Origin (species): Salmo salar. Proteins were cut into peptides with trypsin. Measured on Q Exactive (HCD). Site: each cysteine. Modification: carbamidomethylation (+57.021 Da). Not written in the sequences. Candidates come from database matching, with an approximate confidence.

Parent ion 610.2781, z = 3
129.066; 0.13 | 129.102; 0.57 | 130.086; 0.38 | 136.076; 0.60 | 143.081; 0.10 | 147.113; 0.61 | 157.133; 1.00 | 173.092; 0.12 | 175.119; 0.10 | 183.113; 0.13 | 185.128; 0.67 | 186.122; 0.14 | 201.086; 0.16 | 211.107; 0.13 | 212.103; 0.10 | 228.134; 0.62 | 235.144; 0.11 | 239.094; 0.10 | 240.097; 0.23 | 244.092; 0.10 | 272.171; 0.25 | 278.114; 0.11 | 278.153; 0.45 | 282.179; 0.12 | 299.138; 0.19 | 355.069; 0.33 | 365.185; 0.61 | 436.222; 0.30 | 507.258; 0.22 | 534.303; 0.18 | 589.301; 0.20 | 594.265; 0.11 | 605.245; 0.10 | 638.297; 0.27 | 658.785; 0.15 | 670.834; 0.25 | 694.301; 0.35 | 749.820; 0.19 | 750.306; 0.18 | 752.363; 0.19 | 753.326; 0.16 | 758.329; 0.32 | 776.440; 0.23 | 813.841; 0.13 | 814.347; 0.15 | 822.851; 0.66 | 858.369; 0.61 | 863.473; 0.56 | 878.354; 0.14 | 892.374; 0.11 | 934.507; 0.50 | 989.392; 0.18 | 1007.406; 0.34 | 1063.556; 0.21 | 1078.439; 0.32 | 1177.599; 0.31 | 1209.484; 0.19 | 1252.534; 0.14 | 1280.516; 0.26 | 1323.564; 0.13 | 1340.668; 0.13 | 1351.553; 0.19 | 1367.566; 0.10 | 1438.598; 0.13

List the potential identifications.
LAEQAERYDDMAASMK
P(correct): 98%

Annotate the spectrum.
y1 +K 147.11; y2 +M 278.15; y3 +S 365.19; y4 +A 436.22; y5 +A 507.26; y6 +M 638.30; y7 +D 753.33; y10(2+) +RYD 594.27; y11(2+) +E 658.79; y12(2+) +A 694.30; y13(2+) +Q 758.33; y14(2+) +E 822.85; y15(2+) +A 858.37; b2 +LA 185.13; y1-H2O 129.10; y1-NH3 130.09; y13-NH3(2+) 749.82; y14-H2O(2+) 813.84; y14-NH3(2+) 814.35; a2 157.13; internal-AA 143.08; internal-AE-CO 173.09; internal-AE 201.09; immonium Y 136.08
Apparently also in the isolation window: INVYYNEASGGKYVPR (3+, m/z 610.64): y1 175.12; b2 228.13; y2 272.17; y4 534.30; y7 776.44; y8 863.47; y9 934.51; y10 1063.56; y11 1177.60